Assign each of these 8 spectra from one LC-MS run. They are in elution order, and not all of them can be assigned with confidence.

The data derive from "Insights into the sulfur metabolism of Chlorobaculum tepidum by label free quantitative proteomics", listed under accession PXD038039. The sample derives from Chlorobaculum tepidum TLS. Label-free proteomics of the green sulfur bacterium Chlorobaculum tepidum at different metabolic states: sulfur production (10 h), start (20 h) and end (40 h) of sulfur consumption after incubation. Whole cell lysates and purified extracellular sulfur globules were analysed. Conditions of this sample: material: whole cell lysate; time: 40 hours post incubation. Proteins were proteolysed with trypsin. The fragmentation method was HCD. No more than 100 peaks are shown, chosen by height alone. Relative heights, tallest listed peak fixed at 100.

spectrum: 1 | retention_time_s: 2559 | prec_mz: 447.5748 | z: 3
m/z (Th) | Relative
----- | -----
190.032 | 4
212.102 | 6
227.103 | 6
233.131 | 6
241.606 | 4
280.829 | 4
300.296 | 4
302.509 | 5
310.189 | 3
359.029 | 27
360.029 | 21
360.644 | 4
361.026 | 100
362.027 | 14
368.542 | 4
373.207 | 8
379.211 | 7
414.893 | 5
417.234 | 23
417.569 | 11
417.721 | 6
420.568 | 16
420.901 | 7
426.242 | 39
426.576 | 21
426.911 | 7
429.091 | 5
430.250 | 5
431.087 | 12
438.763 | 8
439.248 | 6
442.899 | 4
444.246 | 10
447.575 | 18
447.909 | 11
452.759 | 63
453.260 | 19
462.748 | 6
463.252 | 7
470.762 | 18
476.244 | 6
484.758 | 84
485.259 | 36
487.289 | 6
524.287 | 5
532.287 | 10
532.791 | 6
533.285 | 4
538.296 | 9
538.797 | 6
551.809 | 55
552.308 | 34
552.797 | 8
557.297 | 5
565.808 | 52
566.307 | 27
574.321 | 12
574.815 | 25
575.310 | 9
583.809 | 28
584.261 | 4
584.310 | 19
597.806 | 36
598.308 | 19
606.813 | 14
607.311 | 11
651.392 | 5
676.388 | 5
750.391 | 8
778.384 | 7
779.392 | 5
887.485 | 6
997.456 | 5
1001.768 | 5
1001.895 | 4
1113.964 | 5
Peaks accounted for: 373.207 is y3 +PEK; 462.748 is y8 2+; 379.211 is b6 2+; 484.758 is b8 2+ +PN; 597.806 is b10 2+ +PE; 532.287 is y9-NH3 2+; 476.244 is b8-NH3 2+; 233.131 is a2; 426.242 is p-CH4SO 3+; 447.575 is p 3+; 426.576 is p-CH4SO 3+ 13C; 426.911 is p-CH4SO 3+ 13C2; 447.909 is p 3+ 13C; 463.252 is y8 2+ 13C; 485.259 is b8 2+ 13C; 532.791 is y9-NH3 2+ 13C; 598.308 is b10 2+ 13C
Best candidate: M[Oxidation]LRPSRPNPEK
Match confidence: 90%
Monoisotopic mass: 1339.7031 Da; Share of listed intensity explained: 29%; Precursor neutral mass: 1339.703 Da

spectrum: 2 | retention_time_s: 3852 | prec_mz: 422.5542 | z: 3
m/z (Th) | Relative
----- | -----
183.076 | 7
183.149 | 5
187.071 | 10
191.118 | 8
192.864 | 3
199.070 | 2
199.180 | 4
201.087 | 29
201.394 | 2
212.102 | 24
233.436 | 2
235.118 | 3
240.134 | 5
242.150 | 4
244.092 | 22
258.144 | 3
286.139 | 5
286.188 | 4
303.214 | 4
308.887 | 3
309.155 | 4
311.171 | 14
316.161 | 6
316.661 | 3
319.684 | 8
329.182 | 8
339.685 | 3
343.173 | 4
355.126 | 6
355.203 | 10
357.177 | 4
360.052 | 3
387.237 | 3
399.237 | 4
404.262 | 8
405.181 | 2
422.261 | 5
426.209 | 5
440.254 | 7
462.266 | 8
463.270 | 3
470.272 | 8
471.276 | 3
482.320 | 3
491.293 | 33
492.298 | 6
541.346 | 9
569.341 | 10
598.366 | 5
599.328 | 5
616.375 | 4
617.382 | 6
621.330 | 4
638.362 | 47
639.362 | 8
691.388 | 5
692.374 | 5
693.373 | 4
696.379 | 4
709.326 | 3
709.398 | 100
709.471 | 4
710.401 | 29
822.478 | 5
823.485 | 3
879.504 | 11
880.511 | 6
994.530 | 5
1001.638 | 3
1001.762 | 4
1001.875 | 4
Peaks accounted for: 303.214 is y2 +KR; 404.262 is y3 +T; 491.293 is y4 +S; 638.362 is y5 +F; 319.684 is y5 2+; 709.398 is y6 +A; 355.203 is y6 2+; 822.478 is y7 +I; 879.504 is y8 +G; 440.254 is y8 2+; 994.530 is y9 +D; 201.087 is b2 +AE; 286.188 is y2-NH3; 387.237 is y3-NH3; 621.330 is y5-NH3; 311.171 is y5-NH3 2+; 691.388 is y6-H2O; 692.374 is y6-NH3; 183.076 is b2-H2O; 187.071 is int. AD; 242.150 is int. GIA; 244.092 is int. ADG; 286.139 is int. DGI; 357.177 is int. ADGI; 492.298 is y4 13C; 639.362 is y5 13C; 693.373 is y6-NH3 13C; 710.401 is y6 13C; 823.485 is y7 13C; 880.511 is y8 13C
Best candidate: AEADGIAFSTKR
Match confidence: 99%
Monoisotopic mass: 1264.6412 Da; Share of listed intensity explained: 67%; Precursor neutral mass: 1264.641 Da
Another precursor seems to contribute: RLEAVPHTSVR [z=3] - 399.237 is b3; 462.266 is y4; 470.272 is b4; 569.341 is b5; 599.328 is y5; 696.379 is y6

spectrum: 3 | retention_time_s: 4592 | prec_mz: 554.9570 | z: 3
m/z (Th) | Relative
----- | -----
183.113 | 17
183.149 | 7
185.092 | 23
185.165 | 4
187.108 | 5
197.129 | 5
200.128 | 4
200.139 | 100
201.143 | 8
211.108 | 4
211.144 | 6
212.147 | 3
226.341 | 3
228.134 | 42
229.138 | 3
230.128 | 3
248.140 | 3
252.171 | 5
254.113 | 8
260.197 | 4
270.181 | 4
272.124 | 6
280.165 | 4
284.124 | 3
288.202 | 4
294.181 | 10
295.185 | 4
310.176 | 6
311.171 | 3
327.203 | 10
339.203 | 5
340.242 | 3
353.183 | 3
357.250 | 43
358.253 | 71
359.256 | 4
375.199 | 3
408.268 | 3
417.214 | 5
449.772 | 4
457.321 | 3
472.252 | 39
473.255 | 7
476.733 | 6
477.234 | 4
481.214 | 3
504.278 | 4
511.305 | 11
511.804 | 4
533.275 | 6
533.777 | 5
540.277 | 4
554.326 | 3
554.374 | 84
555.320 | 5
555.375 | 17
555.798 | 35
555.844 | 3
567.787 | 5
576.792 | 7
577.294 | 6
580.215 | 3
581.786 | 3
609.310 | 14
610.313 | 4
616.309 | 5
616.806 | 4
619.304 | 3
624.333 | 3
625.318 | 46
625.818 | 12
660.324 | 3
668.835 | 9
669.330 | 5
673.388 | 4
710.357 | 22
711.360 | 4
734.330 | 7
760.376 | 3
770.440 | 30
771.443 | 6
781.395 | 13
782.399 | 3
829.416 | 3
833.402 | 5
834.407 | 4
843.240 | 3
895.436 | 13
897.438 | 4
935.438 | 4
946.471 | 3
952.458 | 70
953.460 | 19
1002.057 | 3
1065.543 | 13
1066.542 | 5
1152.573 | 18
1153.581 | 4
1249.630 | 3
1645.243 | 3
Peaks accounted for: 375.199 is y3 +AER; 472.252 is y4 +P; 609.310 is y5 +H; 710.357 is y6 +T; 781.395 is y7 +A; 895.436 is y8 +N; 952.458 is y9 +G; 476.733 is y9 2+; 1065.543 is y10 +I; 533.275 is y10 2+; 1152.573 is y11 +S; 576.792 is y11 2+; 1249.630 is y12 +P; 625.318 is y12 2+; 668.835 is y13 2+ +S; 228.134 is b2 +NI; 327.203 is b3 +V; 935.438 is y9-NH3; 567.787 is y11-H2O 2+; 616.309 is y12-H2O 2+; 660.324 is y13-NH3 2+; 211.108 is b2-NH3; 310.176 is b3-NH3; 200.139 is a2; 185.092 is int. SP; 187.108 is int. VS; 254.113 is int. SPS-H2O; 272.124 is int. SPS; 540.277 is int. PSIGNA; 201.143 is a2 13C; 229.138 is b2 13C; 473.255 is y4 13C; 477.234 is y9 2+ 13C; 533.777 is y10 2+ 13C; 577.294 is y11 2+ 13C; 610.313 is y5 13C; 616.806 is y12-H2O 2+ 13C; 625.818 is y12 2+ 13C; 711.360 is y6 13C; 782.399 is y7 13C; 953.460 is y9 13C; 1066.542 is y10 13C; 1153.581 is y11 13C
Best candidate: NIVSPSIGNATHPAER
Match confidence: 99%
Monoisotopic mass: 1661.8485 Da; Share of listed intensity explained: 54%; Precursor neutral mass: 1661.849 Da

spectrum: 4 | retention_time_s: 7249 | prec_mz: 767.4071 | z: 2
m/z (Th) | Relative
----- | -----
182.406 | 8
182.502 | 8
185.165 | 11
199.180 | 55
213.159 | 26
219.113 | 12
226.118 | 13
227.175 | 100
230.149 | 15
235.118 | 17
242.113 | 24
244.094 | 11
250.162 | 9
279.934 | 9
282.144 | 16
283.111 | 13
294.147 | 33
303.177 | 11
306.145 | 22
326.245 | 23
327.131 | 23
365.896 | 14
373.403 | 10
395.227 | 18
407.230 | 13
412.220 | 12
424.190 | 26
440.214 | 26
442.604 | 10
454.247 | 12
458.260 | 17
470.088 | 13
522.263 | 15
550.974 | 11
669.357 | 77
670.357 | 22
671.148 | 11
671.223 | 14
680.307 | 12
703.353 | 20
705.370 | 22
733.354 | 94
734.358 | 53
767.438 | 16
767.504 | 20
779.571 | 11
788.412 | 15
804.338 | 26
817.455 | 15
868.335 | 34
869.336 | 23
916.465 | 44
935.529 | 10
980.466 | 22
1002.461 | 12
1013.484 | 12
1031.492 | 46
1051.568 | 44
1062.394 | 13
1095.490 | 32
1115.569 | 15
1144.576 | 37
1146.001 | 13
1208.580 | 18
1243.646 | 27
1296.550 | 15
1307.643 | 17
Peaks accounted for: 303.177 is y2 +QR; 705.370 is y6; 980.466 is y9 +GAM[Oxidation]; 1095.490 is y10 +D; 1208.580 is y11 +L; 1307.643 is y12 +V; 227.175 is b2 +IL; 326.245 is b3 +V; 788.412 is y7-CH4SO; 916.465 is y9-CH4SO; 1031.492 is y10-CH4SO; 1144.576 is y11-CH4SO; 1243.646 is y12-CH4SO; 199.180 is a2; 244.094 is int. DGA
Best candidate: ILVLDGAM[Oxidation]GTMIQR
Match confidence: 90%
Monoisotopic mass: 1532.8055 Da; Share of listed intensity explained: 31%; Precursor neutral mass: 1532.800 Da

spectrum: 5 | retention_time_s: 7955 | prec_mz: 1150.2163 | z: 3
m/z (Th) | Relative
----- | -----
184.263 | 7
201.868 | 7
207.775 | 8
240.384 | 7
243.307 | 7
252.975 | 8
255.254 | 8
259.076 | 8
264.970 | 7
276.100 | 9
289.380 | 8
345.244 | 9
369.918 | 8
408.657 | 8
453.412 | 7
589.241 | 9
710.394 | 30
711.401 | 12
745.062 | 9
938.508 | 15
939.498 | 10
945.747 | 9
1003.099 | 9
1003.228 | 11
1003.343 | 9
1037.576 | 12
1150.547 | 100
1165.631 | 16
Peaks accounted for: 710.394 is y6; 938.508 is y8 +LD; 1037.576 is y9 +V; 1165.631 is y10 +Q; 276.100 is b2 +M[Oxidation]Q; 259.076 is b2-NH3; 711.401 is y6 13C
Best candidate: M[Oxidation]QETDIQTAQNASTEYGATNIQVLDGIEHVR
Match confidence: 60%
Precursor neutral mass: 3447.627 Da

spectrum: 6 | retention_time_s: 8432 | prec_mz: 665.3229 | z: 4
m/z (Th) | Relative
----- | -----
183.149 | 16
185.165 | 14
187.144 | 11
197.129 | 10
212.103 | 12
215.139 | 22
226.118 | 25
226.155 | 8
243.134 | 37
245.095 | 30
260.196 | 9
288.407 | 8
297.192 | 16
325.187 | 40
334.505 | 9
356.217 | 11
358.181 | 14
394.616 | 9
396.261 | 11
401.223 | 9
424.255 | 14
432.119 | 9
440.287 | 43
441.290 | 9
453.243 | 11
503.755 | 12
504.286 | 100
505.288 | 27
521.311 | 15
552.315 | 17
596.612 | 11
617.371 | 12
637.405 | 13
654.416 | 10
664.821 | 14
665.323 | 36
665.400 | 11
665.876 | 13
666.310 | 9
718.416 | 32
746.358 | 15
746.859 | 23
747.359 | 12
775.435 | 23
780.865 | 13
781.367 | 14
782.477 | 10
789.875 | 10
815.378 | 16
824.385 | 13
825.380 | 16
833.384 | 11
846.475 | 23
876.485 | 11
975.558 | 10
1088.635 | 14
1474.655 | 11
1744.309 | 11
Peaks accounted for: 260.196 is y2 +IK; 504.286 is y4 +PM[Oxidation]; 617.371 is y5 +I; 718.416 is y6 +T; 846.475 is y8 +GA; 746.358 is b13 2+; 789.875 is b14 2+ +S; 833.384 is b15 2+ +S; 440.287 is y4-CH4SO; 654.416 is y6-CH4SO; 782.477 is y8-CH4SO; 780.865 is b14-H2O 2+; 781.367 is b14-NH3 2+; 824.385 is b15-H2O 2+; 665.323 is p 4+; 358.181 is int. IPM[Oxidation]; 441.290 is y4-CH4SO 13C; 505.288 is y4 13C; 746.859 is b13 2+ 13C; 747.359 is b13 2+ 13C2
Best candidate: KVTMQNLFHDGGYSSM[Oxidation]GATIPM[Oxidation]IK
Match confidence: 90%
Monoisotopic mass: 2657.2652 Da; Share of listed intensity explained: 44%; Precursor neutral mass: 2657.262 Da

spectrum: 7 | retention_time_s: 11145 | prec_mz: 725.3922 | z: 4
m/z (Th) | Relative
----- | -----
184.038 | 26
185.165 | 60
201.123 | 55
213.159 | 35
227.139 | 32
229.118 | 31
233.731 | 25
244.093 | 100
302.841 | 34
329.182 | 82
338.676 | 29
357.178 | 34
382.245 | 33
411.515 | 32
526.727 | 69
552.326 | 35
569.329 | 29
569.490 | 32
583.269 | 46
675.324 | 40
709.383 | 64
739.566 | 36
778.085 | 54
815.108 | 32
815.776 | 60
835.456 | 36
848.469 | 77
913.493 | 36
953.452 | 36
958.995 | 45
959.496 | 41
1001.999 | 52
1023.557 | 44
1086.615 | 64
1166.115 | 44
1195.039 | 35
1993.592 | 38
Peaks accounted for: 1086.615 is y10; 709.383 is y13 2+ +TET; 958.995 is y17 2+; 815.108 is y22 3+; 244.093 is b3 +GAD; 357.178 is b4 +L; 569.329 is b6 +VI; 201.123 is y2-NH3; 329.182 is a4; 959.496 is y17 2+ 13C
Best candidate: GADLVIGDIKAEWLTETEEALKQLGAK
Match confidence: 90%
Monoisotopic mass: 2897.5386 Da; Share of listed intensity explained: 33%; Precursor neutral mass: 2897.540 Da

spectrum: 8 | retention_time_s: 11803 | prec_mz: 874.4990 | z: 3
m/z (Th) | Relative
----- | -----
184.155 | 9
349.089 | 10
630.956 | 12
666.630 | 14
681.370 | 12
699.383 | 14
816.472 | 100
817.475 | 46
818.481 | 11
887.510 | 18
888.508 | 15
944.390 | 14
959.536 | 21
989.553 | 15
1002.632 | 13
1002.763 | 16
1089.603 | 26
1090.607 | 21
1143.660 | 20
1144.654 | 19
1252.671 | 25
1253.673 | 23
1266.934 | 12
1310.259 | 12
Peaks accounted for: 816.472 is y8; 887.510 is y9 +A; 1089.603 is y11 +TT; 1252.671 is y12 +Y; 699.383 is b7; 959.536 is b9 +IF; 1143.660 is b11 +IA; 681.370 is b7-H2O; 817.475 is y8 13C; 818.481 is y8 13C2; 888.508 is y9 13C; 1090.607 is y11 13C; 1144.654 is b11 13C; 1253.673 is y12 13C
Best candidate: ISAGWALIFIALLYTTAPAIAAFAR
Match confidence: 90%
Monoisotopic mass: 2620.4781 Da; Share of listed intensity explained: 75%; Precursor neutral mass: 2620.475 Da